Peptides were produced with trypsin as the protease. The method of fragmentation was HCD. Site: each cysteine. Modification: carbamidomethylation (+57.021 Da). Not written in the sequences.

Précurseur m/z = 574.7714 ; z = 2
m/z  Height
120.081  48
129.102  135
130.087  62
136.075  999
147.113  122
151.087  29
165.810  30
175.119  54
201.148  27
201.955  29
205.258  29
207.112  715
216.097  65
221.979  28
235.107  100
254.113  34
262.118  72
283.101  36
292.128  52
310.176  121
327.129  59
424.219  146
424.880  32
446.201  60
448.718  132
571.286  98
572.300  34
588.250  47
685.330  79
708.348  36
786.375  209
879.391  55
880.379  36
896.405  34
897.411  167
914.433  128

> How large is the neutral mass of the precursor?
1147.528 Da, where the mass equals 2 times (m/z − 1.00728).

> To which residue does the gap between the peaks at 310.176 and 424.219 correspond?
The step is 114.043; asparagine (N) has residue mass 114.043 and matches it.

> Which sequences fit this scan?
AYQTNFNYK
Match probability: 99%

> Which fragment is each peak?
136.075 immonium Y | 207.112 a2 | 786.375 y6 | 897.411 y7-NH3 | 424.219 y3 | 129.102 y1-H2O | 448.718 y7-H2O 2+ | 914.433 y7 | 147.113 y1 | 310.176 y2 | 235.107 b2 | 571.286 y4 | 685.330 y5 | 262.118 int(NF) | 216.097 int(TN) | 130.087 y1-NH3 | 446.201 b4-H2O | 292.128 int(YQ) | 120.081 immonium F